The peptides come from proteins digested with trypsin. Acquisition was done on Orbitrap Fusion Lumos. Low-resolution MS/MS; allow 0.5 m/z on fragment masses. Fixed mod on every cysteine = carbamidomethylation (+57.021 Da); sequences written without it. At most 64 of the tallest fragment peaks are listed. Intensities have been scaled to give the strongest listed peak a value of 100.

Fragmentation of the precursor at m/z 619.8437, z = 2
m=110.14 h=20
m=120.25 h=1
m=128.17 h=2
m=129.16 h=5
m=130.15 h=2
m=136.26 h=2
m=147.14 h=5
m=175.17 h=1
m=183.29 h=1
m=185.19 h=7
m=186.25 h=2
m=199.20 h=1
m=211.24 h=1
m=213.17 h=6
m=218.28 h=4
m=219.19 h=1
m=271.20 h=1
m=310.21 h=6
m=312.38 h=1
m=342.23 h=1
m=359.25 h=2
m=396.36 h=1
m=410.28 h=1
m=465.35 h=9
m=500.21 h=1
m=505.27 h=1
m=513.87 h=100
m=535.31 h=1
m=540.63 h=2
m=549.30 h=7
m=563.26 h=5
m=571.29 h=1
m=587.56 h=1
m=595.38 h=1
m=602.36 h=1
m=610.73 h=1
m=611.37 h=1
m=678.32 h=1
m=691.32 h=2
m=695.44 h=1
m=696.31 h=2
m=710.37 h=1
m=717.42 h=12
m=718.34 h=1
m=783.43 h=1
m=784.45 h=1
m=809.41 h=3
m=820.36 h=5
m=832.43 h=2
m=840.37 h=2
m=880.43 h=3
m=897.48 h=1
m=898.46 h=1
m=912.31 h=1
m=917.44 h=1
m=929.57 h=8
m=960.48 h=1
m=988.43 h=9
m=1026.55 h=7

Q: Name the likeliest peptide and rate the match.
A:
  LVPPDPGMTLAK 99%

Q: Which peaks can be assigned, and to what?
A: y1-18 129.16; y1 147.14; a2 185.19; b2 213.17; y2 218.28; b3 310.21; y9^2+ 465.35; y10^2+ 513.87; y5 563.26; y7 717.42; y7 13C 718.34; y8 832.43; a9 880.43; y9 929.57; y10 1026.55

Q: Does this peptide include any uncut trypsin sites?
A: There are none.

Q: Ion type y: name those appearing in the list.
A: y1, y2, y5, y7, y8, y9 and y10.

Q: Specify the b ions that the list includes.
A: b2 and b3.

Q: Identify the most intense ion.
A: That peak, m/z 513.87, is y10^2+: the last 10 residues (PPDPGMTLAK), charge 2+.